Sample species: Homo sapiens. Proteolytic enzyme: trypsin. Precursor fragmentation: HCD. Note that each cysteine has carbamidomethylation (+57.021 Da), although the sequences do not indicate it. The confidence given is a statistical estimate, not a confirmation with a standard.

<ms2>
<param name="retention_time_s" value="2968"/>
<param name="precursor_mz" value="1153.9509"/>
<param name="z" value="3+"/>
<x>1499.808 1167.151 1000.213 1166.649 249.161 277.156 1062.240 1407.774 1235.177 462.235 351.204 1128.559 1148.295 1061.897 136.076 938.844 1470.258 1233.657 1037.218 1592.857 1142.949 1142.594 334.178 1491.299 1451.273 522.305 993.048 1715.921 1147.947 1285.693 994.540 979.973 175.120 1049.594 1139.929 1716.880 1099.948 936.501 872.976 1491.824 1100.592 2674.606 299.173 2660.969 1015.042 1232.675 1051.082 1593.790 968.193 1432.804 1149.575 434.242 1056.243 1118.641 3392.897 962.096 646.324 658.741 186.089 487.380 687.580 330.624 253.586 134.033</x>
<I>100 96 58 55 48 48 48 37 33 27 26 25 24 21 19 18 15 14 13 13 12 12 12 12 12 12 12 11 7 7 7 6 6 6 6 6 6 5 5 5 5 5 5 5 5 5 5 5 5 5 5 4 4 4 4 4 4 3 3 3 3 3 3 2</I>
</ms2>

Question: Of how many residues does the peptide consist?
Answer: The peptide has 31 residues.

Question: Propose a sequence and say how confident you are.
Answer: YLGQPSPFTHPHLLRPGEVTPGLSQVEYALR
Probability: 99%
Competing matches: none close

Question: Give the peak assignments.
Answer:
136.076 immonium Y
175.120 y1
186.089 int. GQ
249.161 a2
277.156 b2
299.173 int. LGQ
334.178 b3
434.242 a4
462.235 b4
522.305 y4
646.324 b6
872.976 b15 2+
936.501 y17 2+
993.048 y18 2+
1049.594 y19 2+
1061.897 y29 3+
1062.240 y29 3+ isotope
1128.559 b10
1147.947 precursor-H2O 3+
1148.295 precursor-NH3 3+
1166.649 y21 2+
1167.151 y21 2+ isotope
1232.675 y11
1235.177 y22 2+
1285.693 y23 2+
1407.774 y25 2+
1432.804 y13
1451.273 y26 2+
1491.299 y27-NH3 2+
1499.808 y27 2+
1715.921 y16